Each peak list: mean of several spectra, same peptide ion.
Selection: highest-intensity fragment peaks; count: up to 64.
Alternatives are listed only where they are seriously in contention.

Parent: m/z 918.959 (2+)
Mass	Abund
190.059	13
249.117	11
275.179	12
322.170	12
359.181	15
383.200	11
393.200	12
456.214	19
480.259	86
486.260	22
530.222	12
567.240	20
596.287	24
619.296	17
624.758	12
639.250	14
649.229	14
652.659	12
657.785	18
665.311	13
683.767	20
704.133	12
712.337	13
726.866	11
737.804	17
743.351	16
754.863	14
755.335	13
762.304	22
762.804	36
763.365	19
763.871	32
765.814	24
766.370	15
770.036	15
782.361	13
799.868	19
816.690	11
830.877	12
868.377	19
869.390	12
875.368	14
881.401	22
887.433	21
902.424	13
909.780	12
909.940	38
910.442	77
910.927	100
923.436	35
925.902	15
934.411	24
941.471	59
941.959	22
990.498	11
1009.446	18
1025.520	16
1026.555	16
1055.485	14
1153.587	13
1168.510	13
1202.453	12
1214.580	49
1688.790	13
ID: QNNVNNQGLLFDPHAR
Match confidence: 0.90
Theoretical neutral mass: 1835.9027 Da; Explained intensity: 20%; Cleavages seen: 6 of 15; Residues the ladder does not order: Q1-V4, L9-D12, H14-R16
Matched peaks: 383.200: y3+, 480.259: y4+, 1025.520: y9+, 1153.587: y10+, 456.214: b4+, 869.390: b8+, 909.940: prec-H2O++, 910.442: prec-NH3++

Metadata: Organism(s): Zea mays. Fragmentation by CID.